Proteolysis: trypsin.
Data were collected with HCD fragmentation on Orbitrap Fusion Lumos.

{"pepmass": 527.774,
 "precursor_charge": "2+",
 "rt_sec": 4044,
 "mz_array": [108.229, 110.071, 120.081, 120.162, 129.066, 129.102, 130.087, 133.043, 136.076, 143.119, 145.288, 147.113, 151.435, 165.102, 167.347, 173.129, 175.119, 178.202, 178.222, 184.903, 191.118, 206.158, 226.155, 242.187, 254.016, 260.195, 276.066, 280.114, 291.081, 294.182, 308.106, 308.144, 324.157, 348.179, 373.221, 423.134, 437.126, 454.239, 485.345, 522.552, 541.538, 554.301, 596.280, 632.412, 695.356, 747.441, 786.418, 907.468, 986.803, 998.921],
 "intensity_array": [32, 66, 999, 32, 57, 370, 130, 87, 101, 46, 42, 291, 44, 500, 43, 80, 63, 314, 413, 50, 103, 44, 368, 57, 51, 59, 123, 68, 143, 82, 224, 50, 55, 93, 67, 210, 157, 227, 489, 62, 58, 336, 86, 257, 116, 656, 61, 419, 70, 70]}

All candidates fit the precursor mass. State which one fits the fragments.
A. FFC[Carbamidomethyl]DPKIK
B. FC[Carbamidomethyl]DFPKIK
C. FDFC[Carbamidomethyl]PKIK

Selected: B, FC[Carbamidomethyl]DFPKIK. Totals of matched b and y ions: 5 for A, 9 for B and 5 for C.

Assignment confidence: 99%
Peaks accounted for: immonium F 120.081, y1-H2O 129.102, y1-NH3 130.087, immonium C(cam) 133.043, y1 147.113, internal PK 226.155, y2-H2O 242.187, y2 260.195, internal C[Carbamidomethyl]D 276.066, a2 280.114, b2 308.106, internal FPK 373.221, b3 423.134, y7 2+ 454.239, y4 485.345, y5 632.412, y6 747.441, y7 907.468